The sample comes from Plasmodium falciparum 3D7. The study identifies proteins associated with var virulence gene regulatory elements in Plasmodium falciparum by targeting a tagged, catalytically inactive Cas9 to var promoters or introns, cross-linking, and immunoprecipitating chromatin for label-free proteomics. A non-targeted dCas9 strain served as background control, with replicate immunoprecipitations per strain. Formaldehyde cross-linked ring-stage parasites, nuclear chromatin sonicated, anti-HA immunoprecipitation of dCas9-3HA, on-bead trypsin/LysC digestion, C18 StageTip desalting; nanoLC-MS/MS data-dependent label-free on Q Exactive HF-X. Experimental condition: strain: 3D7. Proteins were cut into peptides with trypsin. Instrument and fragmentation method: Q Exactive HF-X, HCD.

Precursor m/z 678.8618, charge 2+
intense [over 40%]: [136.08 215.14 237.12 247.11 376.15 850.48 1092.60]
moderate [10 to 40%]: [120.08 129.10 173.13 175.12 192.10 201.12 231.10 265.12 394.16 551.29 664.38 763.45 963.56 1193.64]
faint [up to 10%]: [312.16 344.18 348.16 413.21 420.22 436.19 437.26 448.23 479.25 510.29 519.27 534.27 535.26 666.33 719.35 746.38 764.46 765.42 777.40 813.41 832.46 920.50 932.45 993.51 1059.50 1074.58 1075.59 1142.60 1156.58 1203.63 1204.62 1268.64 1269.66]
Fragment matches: 136.08 -> immonium Y, 173.13 -> internal IS-CO, 175.12 -> y1, 201.12 -> internal IS, 231.10 -> internal TE, 237.12 -> a2, 247.11 -> b2-H2O, 265.12 -> b2, 344.18 -> internal TEI, 376.15 -> b3-H2O, 394.16 -> b3, 420.22 -> y3-NH3, 534.27 -> y4-NH3, 551.29 -> y4, 664.38 -> y5, 763.45 -> y6, 850.48 -> y7, 963.56 -> y8, 1092.60 -> y9, 1193.64 -> y10
Possible identities:
1. YTEISVLNYVR (99%)
Mods: none | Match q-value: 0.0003 | Source protein: Rhoptry-associated protein 2 (PF3D7_0501600, Q8I484)